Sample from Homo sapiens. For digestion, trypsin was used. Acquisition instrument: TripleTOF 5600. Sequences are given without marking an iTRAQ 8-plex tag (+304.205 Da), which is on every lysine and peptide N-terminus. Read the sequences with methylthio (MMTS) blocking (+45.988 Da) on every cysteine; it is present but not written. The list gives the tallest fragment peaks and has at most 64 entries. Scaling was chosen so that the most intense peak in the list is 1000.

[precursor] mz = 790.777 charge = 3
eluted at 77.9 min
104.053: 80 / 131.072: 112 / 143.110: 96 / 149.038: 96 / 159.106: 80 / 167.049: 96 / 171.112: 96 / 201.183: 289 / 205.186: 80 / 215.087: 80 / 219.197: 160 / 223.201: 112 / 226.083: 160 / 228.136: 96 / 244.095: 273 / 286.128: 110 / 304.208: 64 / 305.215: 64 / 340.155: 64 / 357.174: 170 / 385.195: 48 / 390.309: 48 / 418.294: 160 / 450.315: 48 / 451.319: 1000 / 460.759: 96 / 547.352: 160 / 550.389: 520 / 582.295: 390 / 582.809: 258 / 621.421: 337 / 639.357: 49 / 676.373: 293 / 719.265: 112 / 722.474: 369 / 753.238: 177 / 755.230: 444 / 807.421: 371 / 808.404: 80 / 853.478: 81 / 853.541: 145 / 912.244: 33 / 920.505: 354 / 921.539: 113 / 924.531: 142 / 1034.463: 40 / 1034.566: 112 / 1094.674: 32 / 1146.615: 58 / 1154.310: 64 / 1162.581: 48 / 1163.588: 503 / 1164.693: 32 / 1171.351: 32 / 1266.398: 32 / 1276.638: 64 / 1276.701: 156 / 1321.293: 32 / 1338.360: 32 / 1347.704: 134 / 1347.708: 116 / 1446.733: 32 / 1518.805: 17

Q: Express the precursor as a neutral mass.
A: 2369.309 Da, the result of (m/z minus 1.00728) times 3.

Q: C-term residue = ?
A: The residue is lysine (K).

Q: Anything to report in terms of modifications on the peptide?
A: The answer is no.

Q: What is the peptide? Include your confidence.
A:
1. LEEMINELAVAMTAVK - high

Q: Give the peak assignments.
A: [(451.319, "y1"), (550.389, "y2"), (1163.588, "b7"), (807.421, "b4"), (722.474, "y4"), (920.505, "b5"), (621.421, "y3"), (676.373, "b3"), (357.174, "internal-INE"), (418.294, "b1"), (1276.701, "b8"), (924.531, "y6"), (1347.708, "b9"), (1034.566, "b6"), (228.136, "internal-IN"), (171.112, "internal-AV"), (104.053, "imm(M)"), (305.215, "intact tag"), (390.309, "a1"), (1094.674, "y8")]

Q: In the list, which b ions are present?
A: b1, b3, b4, b5, b6, b7, b8 and b9.